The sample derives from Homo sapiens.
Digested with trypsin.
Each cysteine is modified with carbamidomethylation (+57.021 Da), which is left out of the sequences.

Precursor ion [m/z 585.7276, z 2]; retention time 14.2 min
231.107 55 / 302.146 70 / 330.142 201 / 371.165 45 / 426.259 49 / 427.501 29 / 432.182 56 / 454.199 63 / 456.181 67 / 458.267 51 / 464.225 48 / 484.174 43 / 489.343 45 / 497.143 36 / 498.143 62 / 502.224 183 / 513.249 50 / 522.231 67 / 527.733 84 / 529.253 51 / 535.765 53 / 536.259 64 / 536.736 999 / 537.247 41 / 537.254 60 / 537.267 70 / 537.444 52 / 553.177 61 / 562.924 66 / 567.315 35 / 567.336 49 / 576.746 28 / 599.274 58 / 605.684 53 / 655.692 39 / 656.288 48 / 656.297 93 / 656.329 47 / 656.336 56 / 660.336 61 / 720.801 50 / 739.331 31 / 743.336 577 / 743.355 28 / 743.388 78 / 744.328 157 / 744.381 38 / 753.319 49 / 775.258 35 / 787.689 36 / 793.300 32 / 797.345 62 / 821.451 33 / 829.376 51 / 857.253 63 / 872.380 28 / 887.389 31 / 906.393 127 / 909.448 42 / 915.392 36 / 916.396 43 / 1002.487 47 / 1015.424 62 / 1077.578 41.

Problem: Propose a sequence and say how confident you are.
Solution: S[+79.9663]PYSGSSYSR - confident, 99%

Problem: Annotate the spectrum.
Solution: 330.142 [b3-H3PO4] | 497.143 [b4-H2O] | 502.224 [y9++] | 536.736 [parent-H3PO4++] | 599.274 [y5] | 656.297 [y6] | 743.336 [y7] | 906.393 [y8]

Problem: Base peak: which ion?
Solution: At m/z 536.736: parent-H3PO4++, corresponding to the whole peptide after loss of phosphoric acid.

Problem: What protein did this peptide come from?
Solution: E3 ubiquitin-protein ligase RBBP6 (RBBP6, Q7Z6E9), residues 688 to 697.

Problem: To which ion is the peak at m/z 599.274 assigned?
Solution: m/z 599.274 is identified as y5, representing the last 5 residues (SSYSR), charge 1+.

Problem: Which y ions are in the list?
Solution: y5, y6, y7, y8 and y9.